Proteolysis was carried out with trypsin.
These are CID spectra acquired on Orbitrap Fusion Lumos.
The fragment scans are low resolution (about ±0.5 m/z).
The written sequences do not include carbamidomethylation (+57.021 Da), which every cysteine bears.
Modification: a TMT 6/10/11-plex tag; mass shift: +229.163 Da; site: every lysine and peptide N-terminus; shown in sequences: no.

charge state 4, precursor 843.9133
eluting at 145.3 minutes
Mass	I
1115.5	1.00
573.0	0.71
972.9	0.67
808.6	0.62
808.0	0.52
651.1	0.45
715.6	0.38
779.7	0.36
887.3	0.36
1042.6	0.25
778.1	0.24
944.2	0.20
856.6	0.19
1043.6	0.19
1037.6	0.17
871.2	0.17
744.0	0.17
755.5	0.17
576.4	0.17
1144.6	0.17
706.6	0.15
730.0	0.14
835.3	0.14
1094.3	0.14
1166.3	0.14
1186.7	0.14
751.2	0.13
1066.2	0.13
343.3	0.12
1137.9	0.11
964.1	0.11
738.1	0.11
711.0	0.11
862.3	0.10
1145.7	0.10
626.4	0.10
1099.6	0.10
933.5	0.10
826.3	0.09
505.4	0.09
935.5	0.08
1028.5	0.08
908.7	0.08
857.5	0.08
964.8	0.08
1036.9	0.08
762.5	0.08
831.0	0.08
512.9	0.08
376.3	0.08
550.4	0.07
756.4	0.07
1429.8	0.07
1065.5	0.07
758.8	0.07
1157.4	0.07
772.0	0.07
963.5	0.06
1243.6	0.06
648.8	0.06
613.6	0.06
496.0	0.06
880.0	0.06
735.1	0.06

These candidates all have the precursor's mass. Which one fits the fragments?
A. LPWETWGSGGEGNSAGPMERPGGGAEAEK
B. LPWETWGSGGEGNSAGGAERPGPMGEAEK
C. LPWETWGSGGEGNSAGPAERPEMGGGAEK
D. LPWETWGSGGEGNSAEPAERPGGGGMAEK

Select B (LPWETWGSGGEGNSAGGAERPGPMGEAEK). Matched b and y ions stand at 27 for A, 35 for B, 27 for C and 28 for D.

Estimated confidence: confident, 99%
Marked peaks:
  1115.5 b20++
  573.0 y9++
  972.9 y18++ or b18++
  808.0 y14++
  651.1 y10++ or b10++
  715.6 y11++ or b11++
  779.7 y13++
  887.3 y16++
  1042.6 b6
  778.1 y23+++
  944.2 y17++
  856.6 b5
  1043.6 b6 iso1
  755.5 b4
  576.4 y3
  1144.6 y9
  730.0 y21+++
  1094.3 y21++
  1166.3 y23++
  1186.7 b8
  751.2 y12++
  343.3 b1
  1137.9 y22++
  711.0 y20+++
  1145.7 y9 iso1
  626.4 b3
  1099.6 b7
  505.4 y2
  908.7 b16++
  857.5 b5 iso1
  1036.9 y19++ or b19++
  762.5 y5
  376.3 y1
  550.4 b7++
  756.4 b4 iso1
  1065.5 y20++
  758.8 y22+++
  1243.6 b9
  648.8 y18+++
  496.0 y7++
  880.0 b15++